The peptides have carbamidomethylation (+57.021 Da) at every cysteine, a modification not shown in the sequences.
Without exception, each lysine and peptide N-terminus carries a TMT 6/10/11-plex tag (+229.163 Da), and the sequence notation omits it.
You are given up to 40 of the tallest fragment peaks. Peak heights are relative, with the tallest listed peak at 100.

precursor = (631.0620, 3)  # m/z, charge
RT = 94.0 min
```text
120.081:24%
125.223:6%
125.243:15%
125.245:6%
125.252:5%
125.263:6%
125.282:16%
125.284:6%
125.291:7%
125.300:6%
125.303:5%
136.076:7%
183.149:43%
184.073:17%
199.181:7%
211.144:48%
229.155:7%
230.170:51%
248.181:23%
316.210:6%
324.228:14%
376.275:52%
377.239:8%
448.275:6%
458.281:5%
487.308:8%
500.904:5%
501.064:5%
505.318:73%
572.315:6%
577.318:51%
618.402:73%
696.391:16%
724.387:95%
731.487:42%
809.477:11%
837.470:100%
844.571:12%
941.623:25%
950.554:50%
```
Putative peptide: FAEFLLPLIIEK [secure]
Modified residues: only the fixed ones
Formula: C88[13C]8H153N15[15N]2O21
Explained intensity: 83%
Source protein: MMS19 nucleotide excision repair protein (mms19, A0A8C4Z3G4)
Neutral mass: 1890.164 Da
Labelled peaks: 376.28 is y1, 505.32 is y2, 618.40 is y3, 731.49 is y4, 844.57 is y5, 941.62 is y6, 377.24 is b1, 448.28 is b2, 577.32 is b3, 724.39 is b4, 837.47 is b5, 950.55 is b6, 487.31 is y2-H2O, 696.39 is a4, 809.48 is a5, 183.15 is LP-CO internal, 211.14 is LP internal, 324.23 is LLP internal, 120.08 is imm(F), 230.17 is tag ion

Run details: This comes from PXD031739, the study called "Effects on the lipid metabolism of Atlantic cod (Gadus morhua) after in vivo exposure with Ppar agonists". Sample source (organism): Gadus morhua. Recorded for this sample: material: liver. The protease here was trypsin. Mass spectrometer Q Exactive, fragmentation HCD.